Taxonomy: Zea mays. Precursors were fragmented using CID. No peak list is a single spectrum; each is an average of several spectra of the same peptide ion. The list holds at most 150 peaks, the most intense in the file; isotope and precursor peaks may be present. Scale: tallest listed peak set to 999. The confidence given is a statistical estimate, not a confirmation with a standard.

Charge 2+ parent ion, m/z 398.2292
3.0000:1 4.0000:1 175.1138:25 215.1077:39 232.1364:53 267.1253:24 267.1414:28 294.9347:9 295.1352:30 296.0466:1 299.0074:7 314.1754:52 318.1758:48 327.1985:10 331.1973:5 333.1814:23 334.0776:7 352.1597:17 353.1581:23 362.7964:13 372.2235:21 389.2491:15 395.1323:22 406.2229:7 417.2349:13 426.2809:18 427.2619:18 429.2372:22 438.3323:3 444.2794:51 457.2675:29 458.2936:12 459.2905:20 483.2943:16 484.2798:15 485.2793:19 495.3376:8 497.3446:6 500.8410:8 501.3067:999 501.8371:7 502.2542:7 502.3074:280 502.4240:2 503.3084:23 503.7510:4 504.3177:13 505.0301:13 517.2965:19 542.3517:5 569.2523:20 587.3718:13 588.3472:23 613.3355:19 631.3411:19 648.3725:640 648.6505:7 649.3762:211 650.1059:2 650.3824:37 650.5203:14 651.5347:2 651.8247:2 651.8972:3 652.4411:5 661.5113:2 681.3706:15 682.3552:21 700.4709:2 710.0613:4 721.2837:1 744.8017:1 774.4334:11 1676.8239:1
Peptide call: FFGLVGR, 99%
PTMs: none; Calculated monoisotopic mass: 794.4439 Da; Explained intensity: 82%; Order not fixed by the main ion series: L4-V5
Assigned peaks: 175.11 is y1; 215.11 is y2-NH3; 232.14 is y2; 267.14 is a2; 295.14 is b2; 314.18 is y3-NH3; 318.18 is FGL internal; 327.20 is GLVG internal; 352.16 is b3; 426.28 is y4-H2O; 427.26 is y4-NH3; 444.28 is y4; 484.28 is y5-NH3; 501.31 is y5; 502.31 is y5 M+1; 503.31 is y5 M+2; 504.32 is y5 M+3; 631.34 is y6-NH3; 648.37 is y6; 649.38 is y6 M+1; 650.38 is y6 M+2